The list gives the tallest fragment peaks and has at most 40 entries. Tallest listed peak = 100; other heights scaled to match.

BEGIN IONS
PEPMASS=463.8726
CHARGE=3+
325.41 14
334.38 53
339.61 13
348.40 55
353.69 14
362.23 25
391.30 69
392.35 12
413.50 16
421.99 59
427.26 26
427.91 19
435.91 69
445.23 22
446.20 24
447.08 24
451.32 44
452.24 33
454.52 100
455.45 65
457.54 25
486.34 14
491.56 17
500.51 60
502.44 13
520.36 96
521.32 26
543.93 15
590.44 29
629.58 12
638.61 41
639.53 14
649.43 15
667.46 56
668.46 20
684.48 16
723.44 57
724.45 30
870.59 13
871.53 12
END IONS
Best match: GGNDHEIFESER (prob. 99%)
Modifications: none | Formula: C57H84N18O23 | Calculated monoisotopic mass: 1388.5957 Da | Error: +0.2 ppm | Share of listed intensity explained: 52% | Bond coverage: 6 of 11 | Observed mass: 1388.596 Da | Order not shown by the fragments: N3-I7, E11-R12
Explained peaks:
334.38  y5++
362.23  b7++
391.30  y3
392.35  y3 M+1
435.91  b8++
445.23  y11+++
491.56  b9-H2O++
500.51  b9++
520.36  y4
521.32  y4 M+1
543.93  b10++
638.61  y10++
649.43  y5-H2O
667.46  y5
668.46  y5 M+1
723.44  b7
724.45  b7 M+1
870.59  b8

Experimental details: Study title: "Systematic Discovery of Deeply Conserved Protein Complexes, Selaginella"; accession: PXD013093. The sample comes from Selaginella moellendorffii. Sample conditions: run type: fraction series; material: green tissue; extract: native protein extract, size exclusion chromatography; fraction: SEC fraction 26. Cleaved with trypsin. Spectra were acquired on Orbitrap Fusion Lumos. Fragment masses are of low resolution, good to about 0.5 m/z.